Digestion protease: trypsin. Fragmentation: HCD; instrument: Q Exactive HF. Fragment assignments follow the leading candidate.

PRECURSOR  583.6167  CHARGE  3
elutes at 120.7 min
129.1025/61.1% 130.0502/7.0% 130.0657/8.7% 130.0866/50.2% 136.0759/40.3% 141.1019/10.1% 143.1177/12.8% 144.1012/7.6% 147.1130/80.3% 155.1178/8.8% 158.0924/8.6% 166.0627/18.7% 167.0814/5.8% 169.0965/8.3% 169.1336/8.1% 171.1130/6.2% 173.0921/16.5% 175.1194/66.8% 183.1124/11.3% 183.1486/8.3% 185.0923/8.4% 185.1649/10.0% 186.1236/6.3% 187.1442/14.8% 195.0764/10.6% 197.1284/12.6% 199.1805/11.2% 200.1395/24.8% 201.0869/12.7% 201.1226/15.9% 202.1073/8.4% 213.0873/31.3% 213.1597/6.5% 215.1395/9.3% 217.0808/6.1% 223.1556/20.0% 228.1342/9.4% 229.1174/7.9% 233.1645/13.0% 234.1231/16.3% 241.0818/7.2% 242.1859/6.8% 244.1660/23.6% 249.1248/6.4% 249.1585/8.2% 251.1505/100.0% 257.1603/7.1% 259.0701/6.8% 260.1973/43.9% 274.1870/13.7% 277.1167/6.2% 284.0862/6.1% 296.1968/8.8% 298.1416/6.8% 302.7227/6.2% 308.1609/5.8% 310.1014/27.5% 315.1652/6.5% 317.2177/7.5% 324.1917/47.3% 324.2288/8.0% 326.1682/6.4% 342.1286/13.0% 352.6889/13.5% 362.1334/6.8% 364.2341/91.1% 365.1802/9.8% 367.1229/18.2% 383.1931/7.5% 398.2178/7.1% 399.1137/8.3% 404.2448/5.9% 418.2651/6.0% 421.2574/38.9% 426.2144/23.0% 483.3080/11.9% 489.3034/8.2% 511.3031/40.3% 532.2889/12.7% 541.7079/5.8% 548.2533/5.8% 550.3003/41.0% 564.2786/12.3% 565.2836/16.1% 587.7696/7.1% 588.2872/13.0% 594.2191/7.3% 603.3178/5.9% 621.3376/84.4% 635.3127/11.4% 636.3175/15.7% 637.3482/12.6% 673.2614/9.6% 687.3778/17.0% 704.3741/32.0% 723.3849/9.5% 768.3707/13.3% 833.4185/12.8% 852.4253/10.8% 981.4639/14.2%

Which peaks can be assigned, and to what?
175.12 is y1, 274.19 is y2, 421.26 is y3, 550.30 is y4, 621.34 is y5, 768.37 is y6, 251.15 is b2, 364.23 is b3, 511.30 is b4, 723.38 is b6, 852.43 is b7, 981.46 is b8, 158.09 is y1-NH3, 257.16 is y2-NH3, 532.29 is y4-H2O, 603.32 is y5-H2O, 704.37 is y6-CH4SO, 833.42 is y7-CH4SO, 223.16 is a2, 483.31 is a4, 342.13 is int(PDE), 398.22 is int(HLF)

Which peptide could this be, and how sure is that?
* LHLFPDEEM(+15.99)AEFVR	99%

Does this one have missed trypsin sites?
No site was missed.

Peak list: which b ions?
b2, b3, b4, b6, b7 and b8.